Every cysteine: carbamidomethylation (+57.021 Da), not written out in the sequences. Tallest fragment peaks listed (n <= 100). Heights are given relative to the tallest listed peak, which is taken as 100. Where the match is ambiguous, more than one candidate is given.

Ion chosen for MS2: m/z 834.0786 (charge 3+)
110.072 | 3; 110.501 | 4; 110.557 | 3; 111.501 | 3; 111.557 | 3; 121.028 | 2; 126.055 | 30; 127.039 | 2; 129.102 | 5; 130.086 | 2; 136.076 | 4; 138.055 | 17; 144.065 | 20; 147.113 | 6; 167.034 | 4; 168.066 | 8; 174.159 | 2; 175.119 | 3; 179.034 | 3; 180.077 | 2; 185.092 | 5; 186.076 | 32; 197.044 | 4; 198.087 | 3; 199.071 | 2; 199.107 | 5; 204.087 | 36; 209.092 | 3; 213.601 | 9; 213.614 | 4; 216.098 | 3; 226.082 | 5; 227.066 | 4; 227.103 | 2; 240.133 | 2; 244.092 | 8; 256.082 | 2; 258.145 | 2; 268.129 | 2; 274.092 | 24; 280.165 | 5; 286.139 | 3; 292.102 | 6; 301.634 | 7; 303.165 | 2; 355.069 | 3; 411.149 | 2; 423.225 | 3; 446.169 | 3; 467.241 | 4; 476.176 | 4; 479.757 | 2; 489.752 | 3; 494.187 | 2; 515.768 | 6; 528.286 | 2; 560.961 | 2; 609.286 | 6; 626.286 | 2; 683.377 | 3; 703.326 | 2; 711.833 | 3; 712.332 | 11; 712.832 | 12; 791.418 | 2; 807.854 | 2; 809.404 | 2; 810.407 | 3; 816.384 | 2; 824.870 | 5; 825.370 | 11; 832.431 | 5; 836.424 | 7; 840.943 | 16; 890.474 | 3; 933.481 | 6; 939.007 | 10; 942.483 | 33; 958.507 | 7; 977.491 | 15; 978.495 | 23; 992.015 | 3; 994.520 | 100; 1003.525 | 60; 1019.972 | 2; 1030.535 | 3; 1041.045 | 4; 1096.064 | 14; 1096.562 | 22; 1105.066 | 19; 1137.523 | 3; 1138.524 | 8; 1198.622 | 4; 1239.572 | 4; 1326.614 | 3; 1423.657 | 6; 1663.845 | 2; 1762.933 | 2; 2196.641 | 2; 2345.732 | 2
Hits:
1. EPVPTQRPAPPPISGGSYR with O-linked sugar of composition HexNAc1NeuAc1 (+494.175 Da); the site is not settled (0.90)
Observed mass: 2499.214 Da
Assignments: {"imm Y": 136.076, "oxonium HexNAc fragment": 138.055, "oxonium HexNAc fragment": 144.065, "oxonium HexNAc-2H2O": 168.066, "y1": 175.119, "oxonium HexNAc-H2O": 186.076, "a2": 199.107, "oxonium HexNAc": 204.087, "b2-18": 209.092, "b2": 227.103, "int. ISG-18": 240.133, "int. ISG": 258.145, "oxonium NeuAc-H2O": 274.092, "oxonium NeuAc": 292.102, "b4": 423.225, "y9^2": 467.241, "b9-18^2": 479.757, "y10^2": 515.768, "b10-18^2": 528.286, "y16^3": 560.961, "y6": 626.286, "b16^2": 791.418, "y16-17^2": 832.431, "y8": 836.424, "y16^2": 840.943, "y17^2": 890.474, "y9": 933.481, "y18^2": 939.007, "b9-18": 958.507, "Y0^2": 1003.525, "y10": 1030.535, "Y1^2": 1105.066, "y12": 1198.622, "y16-17": 1663.845, "y17-17": 1762.933}

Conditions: The sample was obtained from Xenopus laevis. Protein digestion was performed with trypsin. Fragmentation by HCD; spectra measured on Q Exactive HF-X.